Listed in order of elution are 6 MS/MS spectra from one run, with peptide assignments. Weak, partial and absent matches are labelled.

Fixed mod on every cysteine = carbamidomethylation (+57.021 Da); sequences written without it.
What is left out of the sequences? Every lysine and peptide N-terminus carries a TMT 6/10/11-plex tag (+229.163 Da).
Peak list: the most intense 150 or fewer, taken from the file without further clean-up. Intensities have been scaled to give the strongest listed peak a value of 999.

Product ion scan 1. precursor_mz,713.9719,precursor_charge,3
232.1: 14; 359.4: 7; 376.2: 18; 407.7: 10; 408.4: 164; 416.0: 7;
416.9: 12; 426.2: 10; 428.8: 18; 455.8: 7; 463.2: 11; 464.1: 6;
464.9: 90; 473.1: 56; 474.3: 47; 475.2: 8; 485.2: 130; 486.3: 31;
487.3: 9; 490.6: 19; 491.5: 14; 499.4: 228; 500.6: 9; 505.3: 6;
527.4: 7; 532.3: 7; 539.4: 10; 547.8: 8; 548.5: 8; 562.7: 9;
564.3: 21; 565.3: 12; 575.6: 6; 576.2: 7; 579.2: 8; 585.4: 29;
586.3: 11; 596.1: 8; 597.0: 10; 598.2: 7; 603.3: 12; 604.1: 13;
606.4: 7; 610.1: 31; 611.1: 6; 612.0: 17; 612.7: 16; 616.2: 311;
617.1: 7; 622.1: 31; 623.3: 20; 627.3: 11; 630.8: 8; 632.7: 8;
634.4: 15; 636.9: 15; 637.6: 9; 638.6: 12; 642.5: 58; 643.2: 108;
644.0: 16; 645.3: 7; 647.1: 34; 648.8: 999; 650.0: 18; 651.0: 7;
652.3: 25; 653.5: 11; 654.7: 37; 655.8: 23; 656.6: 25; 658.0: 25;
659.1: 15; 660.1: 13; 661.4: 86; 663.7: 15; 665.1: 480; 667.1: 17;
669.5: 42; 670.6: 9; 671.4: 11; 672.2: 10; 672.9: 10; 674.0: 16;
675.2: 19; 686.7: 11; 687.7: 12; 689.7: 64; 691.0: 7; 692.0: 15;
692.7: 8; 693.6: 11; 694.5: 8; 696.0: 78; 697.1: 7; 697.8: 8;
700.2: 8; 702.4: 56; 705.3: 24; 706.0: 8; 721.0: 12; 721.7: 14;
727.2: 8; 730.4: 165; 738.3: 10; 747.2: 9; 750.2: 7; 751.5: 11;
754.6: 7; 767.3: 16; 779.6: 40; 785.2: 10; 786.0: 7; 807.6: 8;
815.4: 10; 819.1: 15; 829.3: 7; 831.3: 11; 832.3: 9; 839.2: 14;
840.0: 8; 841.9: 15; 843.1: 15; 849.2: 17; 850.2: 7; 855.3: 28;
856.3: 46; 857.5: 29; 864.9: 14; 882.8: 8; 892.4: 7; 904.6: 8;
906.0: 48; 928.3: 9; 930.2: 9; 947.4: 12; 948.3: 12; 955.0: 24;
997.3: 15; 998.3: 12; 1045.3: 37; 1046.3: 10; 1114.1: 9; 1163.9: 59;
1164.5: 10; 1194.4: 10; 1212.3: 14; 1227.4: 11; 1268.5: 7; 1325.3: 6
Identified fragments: no assignments
Interpretation: not identified

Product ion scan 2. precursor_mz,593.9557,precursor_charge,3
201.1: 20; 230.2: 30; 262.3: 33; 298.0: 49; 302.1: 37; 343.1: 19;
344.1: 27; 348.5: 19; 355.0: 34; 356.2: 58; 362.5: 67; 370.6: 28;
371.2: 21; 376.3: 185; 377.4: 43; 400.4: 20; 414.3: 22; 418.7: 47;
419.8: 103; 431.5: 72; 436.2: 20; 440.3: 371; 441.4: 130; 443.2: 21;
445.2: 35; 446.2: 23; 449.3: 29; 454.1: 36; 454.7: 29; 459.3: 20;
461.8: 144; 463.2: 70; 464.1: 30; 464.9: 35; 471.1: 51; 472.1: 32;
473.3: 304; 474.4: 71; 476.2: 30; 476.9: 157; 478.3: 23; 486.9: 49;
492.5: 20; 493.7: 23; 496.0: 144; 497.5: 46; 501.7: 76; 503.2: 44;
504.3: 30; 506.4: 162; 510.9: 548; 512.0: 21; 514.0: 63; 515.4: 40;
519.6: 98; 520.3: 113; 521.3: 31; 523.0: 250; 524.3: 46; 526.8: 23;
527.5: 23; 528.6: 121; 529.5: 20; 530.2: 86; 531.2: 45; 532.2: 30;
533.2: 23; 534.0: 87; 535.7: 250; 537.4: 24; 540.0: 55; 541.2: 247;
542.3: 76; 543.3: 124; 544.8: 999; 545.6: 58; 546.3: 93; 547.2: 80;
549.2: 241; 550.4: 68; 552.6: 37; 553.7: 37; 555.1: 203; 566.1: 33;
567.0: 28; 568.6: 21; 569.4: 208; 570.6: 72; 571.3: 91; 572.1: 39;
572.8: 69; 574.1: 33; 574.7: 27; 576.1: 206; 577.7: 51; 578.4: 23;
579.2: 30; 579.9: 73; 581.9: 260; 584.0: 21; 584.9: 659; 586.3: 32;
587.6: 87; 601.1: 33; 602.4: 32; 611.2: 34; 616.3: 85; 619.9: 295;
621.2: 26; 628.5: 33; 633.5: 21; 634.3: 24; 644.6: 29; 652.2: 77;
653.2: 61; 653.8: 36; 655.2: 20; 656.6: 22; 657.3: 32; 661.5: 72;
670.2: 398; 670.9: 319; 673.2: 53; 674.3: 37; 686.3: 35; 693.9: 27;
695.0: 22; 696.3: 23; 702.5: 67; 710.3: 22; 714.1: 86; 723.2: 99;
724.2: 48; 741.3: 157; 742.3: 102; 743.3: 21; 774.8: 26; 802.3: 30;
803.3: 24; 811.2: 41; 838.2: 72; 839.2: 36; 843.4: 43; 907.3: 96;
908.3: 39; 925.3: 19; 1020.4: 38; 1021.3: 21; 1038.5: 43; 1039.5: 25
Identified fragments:
343.1  y3 +PAR
440.3  y4 +P
541.2  y5 +T
741.3  y7 +AE
535.7  y10²⁺ +ESI
838.2  b5
925.3  b6 +S
1038.5  b7 +I
519.6  b7²⁺
555.1  b8²⁺ +A
619.9  b9²⁺ +E
907.3  b6-H2O
510.9  b7-H2O²⁺
506.4  b8-H3PO4²⁺
546.3  b8-H2O²⁺
670.2  y6 or b10²⁺
587.6  precursor-H2O³⁺
441.4  y4 iso1
542.3  y5 iso1
839.2  b5 iso1
1039.5  b7 iso1
Interpretation: SNT(ph)PESIAETPPAR at M+1 (prob. 80%) / S(ph)NTPESIAETPPAR at M+1 (prob. 5%)
Localization is not certain.

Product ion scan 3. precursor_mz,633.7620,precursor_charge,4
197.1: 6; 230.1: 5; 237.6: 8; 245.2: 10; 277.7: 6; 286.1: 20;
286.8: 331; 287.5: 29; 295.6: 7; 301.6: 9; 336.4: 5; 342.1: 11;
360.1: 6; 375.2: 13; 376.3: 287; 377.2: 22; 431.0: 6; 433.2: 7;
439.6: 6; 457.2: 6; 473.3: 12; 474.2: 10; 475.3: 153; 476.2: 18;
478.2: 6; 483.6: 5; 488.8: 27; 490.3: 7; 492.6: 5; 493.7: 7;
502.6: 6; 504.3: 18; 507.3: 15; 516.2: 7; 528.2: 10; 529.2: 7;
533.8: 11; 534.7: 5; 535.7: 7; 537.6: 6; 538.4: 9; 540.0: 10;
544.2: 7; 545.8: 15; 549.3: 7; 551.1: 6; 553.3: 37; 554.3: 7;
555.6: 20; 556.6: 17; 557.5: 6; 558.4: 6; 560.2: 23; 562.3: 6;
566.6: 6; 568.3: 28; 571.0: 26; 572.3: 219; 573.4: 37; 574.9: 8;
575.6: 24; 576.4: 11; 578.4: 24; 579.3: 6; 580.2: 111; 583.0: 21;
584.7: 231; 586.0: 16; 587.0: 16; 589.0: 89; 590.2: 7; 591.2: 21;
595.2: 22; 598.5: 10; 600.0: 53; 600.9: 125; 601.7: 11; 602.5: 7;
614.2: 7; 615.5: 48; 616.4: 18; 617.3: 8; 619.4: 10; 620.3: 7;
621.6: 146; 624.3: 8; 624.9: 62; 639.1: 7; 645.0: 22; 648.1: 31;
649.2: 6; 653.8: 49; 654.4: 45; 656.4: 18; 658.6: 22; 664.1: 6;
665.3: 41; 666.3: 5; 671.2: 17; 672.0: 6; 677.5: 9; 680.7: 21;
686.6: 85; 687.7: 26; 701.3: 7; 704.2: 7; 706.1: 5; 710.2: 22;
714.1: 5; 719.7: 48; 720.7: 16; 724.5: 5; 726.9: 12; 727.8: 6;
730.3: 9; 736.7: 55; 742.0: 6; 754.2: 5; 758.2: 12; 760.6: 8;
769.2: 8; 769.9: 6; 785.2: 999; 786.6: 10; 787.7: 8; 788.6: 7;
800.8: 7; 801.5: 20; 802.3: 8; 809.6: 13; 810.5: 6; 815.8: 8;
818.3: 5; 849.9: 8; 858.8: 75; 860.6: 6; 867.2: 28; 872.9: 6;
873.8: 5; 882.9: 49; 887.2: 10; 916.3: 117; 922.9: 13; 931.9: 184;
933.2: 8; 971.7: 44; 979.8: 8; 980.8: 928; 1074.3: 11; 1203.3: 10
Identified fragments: no assignments
Interpretation: unidentified

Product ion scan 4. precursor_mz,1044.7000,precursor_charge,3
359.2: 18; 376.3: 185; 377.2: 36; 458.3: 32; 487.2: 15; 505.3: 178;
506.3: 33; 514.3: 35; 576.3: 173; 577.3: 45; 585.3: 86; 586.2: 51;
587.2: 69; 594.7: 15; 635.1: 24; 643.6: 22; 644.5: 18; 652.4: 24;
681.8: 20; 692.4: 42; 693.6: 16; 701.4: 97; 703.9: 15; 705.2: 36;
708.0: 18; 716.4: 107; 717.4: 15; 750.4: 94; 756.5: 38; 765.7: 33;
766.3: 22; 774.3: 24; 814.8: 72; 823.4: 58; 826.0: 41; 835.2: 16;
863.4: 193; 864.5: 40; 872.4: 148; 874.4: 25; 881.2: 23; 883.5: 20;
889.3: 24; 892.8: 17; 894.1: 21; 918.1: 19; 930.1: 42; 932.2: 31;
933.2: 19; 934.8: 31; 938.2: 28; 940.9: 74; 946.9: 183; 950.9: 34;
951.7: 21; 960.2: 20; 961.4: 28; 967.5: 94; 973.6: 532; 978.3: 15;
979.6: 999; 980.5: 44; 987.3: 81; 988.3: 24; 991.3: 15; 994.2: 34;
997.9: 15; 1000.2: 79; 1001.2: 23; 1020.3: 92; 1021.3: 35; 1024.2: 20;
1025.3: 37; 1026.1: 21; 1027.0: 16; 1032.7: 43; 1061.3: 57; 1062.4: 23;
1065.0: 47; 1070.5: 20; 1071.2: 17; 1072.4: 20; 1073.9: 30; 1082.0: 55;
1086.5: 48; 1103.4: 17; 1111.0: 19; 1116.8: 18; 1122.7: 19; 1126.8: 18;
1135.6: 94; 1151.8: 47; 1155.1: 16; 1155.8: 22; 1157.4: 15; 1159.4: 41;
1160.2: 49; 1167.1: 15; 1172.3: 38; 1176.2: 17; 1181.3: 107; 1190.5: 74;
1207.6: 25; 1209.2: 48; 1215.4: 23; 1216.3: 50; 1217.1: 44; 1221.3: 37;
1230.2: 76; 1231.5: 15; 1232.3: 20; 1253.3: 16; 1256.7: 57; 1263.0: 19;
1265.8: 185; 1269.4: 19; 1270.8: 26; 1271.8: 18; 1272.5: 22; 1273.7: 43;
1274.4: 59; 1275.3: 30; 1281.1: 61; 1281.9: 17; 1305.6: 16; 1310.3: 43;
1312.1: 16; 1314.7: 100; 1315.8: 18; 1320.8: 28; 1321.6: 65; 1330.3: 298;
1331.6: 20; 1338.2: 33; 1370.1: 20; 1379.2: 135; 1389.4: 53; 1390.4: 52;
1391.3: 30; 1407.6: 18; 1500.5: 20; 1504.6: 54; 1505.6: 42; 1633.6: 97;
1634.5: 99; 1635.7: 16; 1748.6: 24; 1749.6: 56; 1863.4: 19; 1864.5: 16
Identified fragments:
376.3  y1 +K
505.3  y2 +E
576.3  y3 +A
872.4  y5 +S(ph)E
750.4  y10²⁺
814.8  y11²⁺ +E
1135.6  y16²⁺
458.3  b2 +EV
587.2  b3 +E
716.4  b4 +E
863.4  b5 +F
1159.4  b7 +S(ph)E
1274.4  b8 +D
1389.4  b9 +D
1504.6  b10 +D
1633.6  b11 +E
1748.6  b12 +D
1314.7  b19²⁺
1379.2  b20²⁺ +E
889.3  y6-H3PO4
701.4  y10-H3PO4²⁺
823.4  y12-H3PO4²⁺
826.0  b12-H3PO4²⁺
1082.0  b16-H3PO4²⁺
1265.8  b19-H3PO4²⁺
1330.3  b20-H3PO4²⁺
987.3  y6 or y14²⁺
377.2  y1 iso1
506.3  y2 iso1
577.3  y3 iso1
717.4  b4 iso1
864.5  b5 iso1
1275.3  b8 iso1
1390.4  b9 iso1
1505.6  b10 iso1
1634.5  b11 iso1
Interpretation: EVEEFS(ph)EDDDEDDS(ph)DDS(ph)EAEK (prob. 95%)
Calculated monoisotopic mass: 3131.0872 Da | Residues whose order the peaks leave open: E1-V2, S6-E7, D13-D16, S17-E18

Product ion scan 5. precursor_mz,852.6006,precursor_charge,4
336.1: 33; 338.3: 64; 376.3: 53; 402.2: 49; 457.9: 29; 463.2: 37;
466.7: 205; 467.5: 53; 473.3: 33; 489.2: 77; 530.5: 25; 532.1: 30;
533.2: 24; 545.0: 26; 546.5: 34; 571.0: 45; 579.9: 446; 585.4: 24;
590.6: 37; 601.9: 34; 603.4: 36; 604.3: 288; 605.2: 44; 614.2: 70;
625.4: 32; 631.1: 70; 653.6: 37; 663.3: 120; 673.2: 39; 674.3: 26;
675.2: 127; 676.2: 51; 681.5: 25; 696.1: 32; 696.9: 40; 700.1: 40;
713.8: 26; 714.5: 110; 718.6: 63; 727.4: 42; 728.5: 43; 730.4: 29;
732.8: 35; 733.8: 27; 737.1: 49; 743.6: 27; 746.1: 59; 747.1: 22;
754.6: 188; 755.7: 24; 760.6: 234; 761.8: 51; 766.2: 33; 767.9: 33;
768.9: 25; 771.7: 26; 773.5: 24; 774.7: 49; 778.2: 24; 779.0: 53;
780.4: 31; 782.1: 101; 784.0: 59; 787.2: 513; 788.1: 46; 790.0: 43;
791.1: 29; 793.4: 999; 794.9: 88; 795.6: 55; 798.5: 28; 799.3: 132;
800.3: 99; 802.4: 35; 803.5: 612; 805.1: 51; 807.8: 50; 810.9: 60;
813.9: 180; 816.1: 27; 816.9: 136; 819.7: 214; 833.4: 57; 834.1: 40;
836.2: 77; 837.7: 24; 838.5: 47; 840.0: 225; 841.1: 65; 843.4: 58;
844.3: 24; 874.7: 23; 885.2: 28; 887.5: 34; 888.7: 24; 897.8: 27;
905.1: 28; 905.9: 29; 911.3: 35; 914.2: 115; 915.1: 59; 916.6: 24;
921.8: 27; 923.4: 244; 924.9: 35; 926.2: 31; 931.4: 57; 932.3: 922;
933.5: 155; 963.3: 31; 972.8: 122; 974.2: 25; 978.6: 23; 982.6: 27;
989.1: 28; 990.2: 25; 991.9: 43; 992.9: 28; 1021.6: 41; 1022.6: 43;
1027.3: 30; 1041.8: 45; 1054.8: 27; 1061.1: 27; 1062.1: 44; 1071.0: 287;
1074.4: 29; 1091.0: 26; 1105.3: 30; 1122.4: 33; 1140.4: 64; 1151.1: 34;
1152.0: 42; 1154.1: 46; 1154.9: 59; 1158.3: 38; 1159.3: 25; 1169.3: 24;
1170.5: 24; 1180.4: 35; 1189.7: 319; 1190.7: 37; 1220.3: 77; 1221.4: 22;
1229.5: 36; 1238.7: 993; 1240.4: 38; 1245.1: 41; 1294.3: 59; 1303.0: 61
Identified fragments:
579.9  y9²⁺
663.3  y10²⁺ +S(ph)
840.0  y13²⁺ +PQQ
923.4  y14²⁺ +S(ph)
972.8  y15²⁺ +V
1071.0  y17²⁺ +PV
714.5  y17³⁺
1238.7  y20²⁺ +PAS(ph)
489.2  b3 +TSA
604.3  b4 +D
675.2  b5 +A
803.5  b6 +Q
932.3  b7 +E
466.7  b7²⁺
782.1  b13²⁺
793.4  y20-H3PO4³⁺ or y19³⁺
1189.7  y19²⁺ or y20-H3PO4²⁺
605.2  b4 iso1
676.2  b5 iso1
933.5  b7 iso1
Interpretation: TSADAQEPAS(ph)PVVS(ph)PQQS(ph)PPTS(ph)PHTWR (prob. 80%) / TSADAQEPAS(ph)PVVS(ph)PQQS(ph)PPTSPHT(ph)WR (prob. 5%) / another sequence or form (prob. 15%)
Localization is not certain.

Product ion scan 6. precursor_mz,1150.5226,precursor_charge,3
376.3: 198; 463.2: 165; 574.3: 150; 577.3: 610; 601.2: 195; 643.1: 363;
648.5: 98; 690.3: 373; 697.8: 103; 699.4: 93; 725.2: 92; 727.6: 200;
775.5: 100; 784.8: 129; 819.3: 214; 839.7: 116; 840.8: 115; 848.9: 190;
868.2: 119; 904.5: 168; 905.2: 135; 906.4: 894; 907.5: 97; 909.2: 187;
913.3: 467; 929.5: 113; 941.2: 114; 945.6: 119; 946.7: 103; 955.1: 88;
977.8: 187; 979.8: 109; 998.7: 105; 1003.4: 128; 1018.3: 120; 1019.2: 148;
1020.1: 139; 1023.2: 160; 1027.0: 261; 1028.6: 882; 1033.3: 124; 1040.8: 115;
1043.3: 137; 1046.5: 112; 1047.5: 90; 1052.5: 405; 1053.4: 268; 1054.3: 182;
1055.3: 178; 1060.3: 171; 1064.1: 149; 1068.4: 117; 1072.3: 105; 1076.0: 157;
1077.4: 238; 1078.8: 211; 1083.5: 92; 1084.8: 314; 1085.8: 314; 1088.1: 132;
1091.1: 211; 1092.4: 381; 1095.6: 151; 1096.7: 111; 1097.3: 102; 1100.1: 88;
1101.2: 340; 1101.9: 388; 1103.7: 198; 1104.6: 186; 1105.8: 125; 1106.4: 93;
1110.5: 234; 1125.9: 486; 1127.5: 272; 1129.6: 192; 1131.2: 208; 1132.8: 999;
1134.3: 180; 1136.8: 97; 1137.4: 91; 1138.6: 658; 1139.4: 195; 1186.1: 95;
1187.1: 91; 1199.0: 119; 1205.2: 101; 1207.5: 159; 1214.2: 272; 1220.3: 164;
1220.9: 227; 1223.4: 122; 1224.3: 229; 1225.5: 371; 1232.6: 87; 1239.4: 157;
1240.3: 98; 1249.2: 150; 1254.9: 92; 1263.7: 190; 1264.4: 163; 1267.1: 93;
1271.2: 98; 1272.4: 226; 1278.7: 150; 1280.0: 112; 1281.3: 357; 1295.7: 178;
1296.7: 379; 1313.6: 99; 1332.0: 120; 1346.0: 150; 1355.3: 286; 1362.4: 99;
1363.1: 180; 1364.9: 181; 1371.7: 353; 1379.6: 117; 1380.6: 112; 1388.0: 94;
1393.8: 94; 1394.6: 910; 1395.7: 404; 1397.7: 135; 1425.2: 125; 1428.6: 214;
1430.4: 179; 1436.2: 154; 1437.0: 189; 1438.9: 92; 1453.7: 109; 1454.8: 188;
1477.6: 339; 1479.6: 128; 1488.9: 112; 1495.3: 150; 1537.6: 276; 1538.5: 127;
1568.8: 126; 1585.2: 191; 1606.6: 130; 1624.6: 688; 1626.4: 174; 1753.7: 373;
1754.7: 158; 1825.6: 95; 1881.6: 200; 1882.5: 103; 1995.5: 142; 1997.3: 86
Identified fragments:
376.3  y1 +K
463.2  y2 +S
577.3  y3 +N
690.3  y4 +I
819.3  y5 +E
906.4  y6 +S
1110.5  y8 +GF
1225.5  y9 +N(deam)
1296.7  y10 +A
1397.7  y11 +T
1568.8  y13 +NG
848.9  y14²⁺ +Q
913.3  y15²⁺ +E
1028.6  y17²⁺ +TE
1084.8  y18²⁺ +I
1214.2  y20²⁺ +EE
1271.2  y21²⁺ +N
1355.3  y23²⁺ +PA
574.3  b4
909.2  b7 +S(ph)PA
1281.3  b10 +NEE
1394.6  b11 +I
1624.6  b13 +TE
1753.7  b14 +E
1881.6  b15 +Q
1027.0  b17²⁺ +NG
1077.4  b18²⁺ +T
1199.0  b21²⁺ +AN(deam)G
1272.4  b22²⁺ +F
1437.0  b25²⁺ +SEI
1537.6  b27²⁺ +NS
1207.5  y9-H2O
1379.6  y11-H2O
1425.2  y25-H3PO4²⁺
1477.6  b12-H2O
1606.6  b13-H2O
1064.1  b19-H3PO4²⁺
1267.1  b23-H3PO4²⁺
1371.7  b24-H2O²⁺
1388.0  b25-H3PO4²⁺
977.8  b17-H3PO4²⁺ or y16²⁺
907.5  y6 iso1
1395.7  b11 iso1
1754.7  b14 iso1
1882.5  b15 iso1
Interpretation: GESAS(ph)PANEEITEEQNGTAN(deam)GFSEINSK (prob. 90%)
Calculated monoisotopic mass: 3448.5561 Da | Residues whose order the peaks leave open: G1-A4, P6-A7, T12-E13, N16-G17

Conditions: Sample origin: Homo sapiens. Nuclear/cytosolic fractionation; LysC/trypsin digestion, TMT labelling and pooling, Fe-NTA phosphopeptide enrichment, high-pH reversed-phase fractionation (6 fractions); nanoLC on Accucore150 C18, Orbitrap Fusion Lumos, SPS-MS3 TMT. Experimental condition: strain: HEK293T; material: cells; extract: phosphopeptide enrichment (Fe-NTA); fraction: 2. Digested with trypsin. For these measurements the instrument was Orbitrap Fusion Lumos and fragmentation was done by CID. Fragment m/z values are accurate only to about 0.5.